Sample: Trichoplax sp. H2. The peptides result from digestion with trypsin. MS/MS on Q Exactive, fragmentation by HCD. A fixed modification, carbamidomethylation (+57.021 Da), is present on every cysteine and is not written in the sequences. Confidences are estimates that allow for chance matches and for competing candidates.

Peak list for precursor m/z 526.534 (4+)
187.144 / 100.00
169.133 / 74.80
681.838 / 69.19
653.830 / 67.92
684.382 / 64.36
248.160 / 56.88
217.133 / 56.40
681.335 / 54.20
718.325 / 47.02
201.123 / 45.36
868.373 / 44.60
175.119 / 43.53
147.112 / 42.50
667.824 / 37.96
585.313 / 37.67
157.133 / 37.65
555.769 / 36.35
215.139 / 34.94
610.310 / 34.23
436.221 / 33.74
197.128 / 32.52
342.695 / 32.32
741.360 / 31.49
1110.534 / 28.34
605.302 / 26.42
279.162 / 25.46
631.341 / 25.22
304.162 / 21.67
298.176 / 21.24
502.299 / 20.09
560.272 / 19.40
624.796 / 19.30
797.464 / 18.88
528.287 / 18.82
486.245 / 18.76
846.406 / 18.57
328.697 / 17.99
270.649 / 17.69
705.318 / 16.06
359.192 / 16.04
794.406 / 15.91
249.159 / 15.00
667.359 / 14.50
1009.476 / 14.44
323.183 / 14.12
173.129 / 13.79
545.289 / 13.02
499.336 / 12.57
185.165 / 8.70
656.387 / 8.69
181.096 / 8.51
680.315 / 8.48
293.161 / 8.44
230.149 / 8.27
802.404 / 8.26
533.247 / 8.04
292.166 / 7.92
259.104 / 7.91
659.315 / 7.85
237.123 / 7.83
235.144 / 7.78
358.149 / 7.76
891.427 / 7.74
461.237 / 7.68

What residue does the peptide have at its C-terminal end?
K = lysine.

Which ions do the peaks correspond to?
147.112,y1
248.160,y2
718.325,y6
1009.476,y8
1110.534,y9
555.769,y9++
605.302,y10++
653.830,y11++
436.221,y11+++
323.183,b3
486.245,b4
585.313,b5
293.161,b5++
684.382,b6
342.695,b6++
797.464,b7
230.149,y2-H2O
359.192,y3-H2O
667.359,b6-NH3
656.387,a6
298.176,int(PVT)
358.149,int(GHY)
461.237,int(PVTY)

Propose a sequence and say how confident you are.
KGHYVVIPVTYKPDEETK
Reliability: 99%

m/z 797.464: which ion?
The signal at m/z 797.464 is annotated b7: the first 7 residues (KGHYVVI), charge 1+.

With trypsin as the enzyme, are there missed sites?
1, located after K1.

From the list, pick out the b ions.
b3, b4, b5, b6 and b7.

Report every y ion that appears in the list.
y1, y2, y6, y8, y9, y10 and y11.